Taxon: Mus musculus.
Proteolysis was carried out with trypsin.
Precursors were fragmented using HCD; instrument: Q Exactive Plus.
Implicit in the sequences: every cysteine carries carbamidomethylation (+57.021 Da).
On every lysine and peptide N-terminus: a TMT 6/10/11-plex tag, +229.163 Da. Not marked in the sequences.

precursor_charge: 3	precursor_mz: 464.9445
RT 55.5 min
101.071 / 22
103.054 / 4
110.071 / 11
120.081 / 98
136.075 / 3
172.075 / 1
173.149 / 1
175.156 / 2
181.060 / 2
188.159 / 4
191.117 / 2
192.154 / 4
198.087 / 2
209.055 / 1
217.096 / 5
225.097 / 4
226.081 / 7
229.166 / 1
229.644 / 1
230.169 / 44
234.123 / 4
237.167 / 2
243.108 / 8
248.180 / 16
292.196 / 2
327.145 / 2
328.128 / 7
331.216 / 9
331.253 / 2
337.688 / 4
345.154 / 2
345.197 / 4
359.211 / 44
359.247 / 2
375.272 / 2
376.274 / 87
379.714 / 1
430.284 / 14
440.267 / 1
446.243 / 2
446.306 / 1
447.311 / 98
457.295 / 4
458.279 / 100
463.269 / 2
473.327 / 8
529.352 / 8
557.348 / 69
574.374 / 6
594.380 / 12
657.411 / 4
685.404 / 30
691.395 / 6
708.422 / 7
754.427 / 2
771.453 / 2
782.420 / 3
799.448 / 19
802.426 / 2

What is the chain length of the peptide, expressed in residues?
Number of residues: 8.

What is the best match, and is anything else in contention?
EVVQNFAK [confident]

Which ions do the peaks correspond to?
101.07 = immonium Q; 120.08 = immonium F; 230.17 = intact tag; 243.11 = int. QN; 331.22 = a1; 359.21 = b1; 359.25 = y1-NH3; 376.27 = y1; 430.28 = a2; 440.27 = b2-H2O; 447.31 = y2; 458.28 = b2; 529.35 = a3; 557.35 = b3; 594.38 = y3; 657.41 = a4; 685.40 = b4; 691.40 = y4-NH3; 708.42 = y4; 771.45 = a5; 782.42 = b5-NH3; 799.45 = b5

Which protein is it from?
Coactosin-like protein (Cotl1, Q9CQI6), residues 103 to 110.

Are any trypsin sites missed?
There are none.